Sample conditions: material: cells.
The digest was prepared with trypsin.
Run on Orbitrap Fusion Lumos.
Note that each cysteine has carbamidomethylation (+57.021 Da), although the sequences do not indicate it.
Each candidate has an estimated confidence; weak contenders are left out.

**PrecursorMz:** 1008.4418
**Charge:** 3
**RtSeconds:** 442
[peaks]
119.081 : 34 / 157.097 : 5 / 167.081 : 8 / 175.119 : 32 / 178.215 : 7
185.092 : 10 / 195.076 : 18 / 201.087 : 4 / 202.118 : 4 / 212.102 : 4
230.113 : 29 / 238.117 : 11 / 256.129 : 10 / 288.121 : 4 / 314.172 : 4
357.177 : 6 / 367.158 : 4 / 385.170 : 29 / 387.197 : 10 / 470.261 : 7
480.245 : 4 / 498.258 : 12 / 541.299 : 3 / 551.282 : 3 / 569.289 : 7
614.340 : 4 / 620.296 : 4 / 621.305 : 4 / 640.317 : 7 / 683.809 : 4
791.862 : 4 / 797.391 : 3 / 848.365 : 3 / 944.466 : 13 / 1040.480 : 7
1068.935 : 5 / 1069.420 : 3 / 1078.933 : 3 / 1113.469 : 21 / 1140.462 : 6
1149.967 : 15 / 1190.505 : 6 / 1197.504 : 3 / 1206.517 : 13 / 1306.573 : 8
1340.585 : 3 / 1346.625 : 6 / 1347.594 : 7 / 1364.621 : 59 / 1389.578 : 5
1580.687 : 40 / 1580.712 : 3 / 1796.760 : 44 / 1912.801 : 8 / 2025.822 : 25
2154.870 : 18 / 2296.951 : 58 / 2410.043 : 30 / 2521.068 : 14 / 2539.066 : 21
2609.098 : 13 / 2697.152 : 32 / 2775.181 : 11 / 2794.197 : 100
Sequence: TQPSAELAAENDTDTDSGYGGEAEARPDR [99%]
Formula: C121H187N37O54 | Calculated mass: 3022.3024 Da | Precursor error: +0.4 ppm | Matched intensity: 76% | Bond coverage: 15 of 28
Ions assigned: 157.097 -> internal PS-CO; 167.081 -> internal PS-H2O; 175.119 -> y1; 185.092 -> internal PS; 201.087 -> internal AE; 202.118 -> a2; 212.102 -> b2-H2O; 230.113 -> b2; 238.117 -> internal PSA-H2O; 256.129 -> internal PSA; 314.172 -> internal AEL; 385.170 -> internal PSAE; 387.197 -> y3; 498.258 -> internal PSAEL; 569.289 -> internal PSAELA; 614.340 -> y5; 797.391 -> y7-NH3; 848.365 -> y16++; 1040.480 -> y10-NH3; 1068.935 -> y20-H2O++; 1069.420 -> y20-NH3++; 1113.469 -> y21++; 1140.462 -> y22-NH3++; 1340.585 -> y26-NH3++; 1346.625 -> y13-H2O; 1347.594 -> y13-NH3; 1364.621 -> y13; 1580.687 -> y15; 1796.760 -> y17; 2025.822 -> y19; 2154.870 -> y20; 2296.951 -> y22; 2410.043 -> y23; 2521.068 -> y24-H2O; 2539.066 -> y24; 2697.152 -> y26; 2794.197 -> y27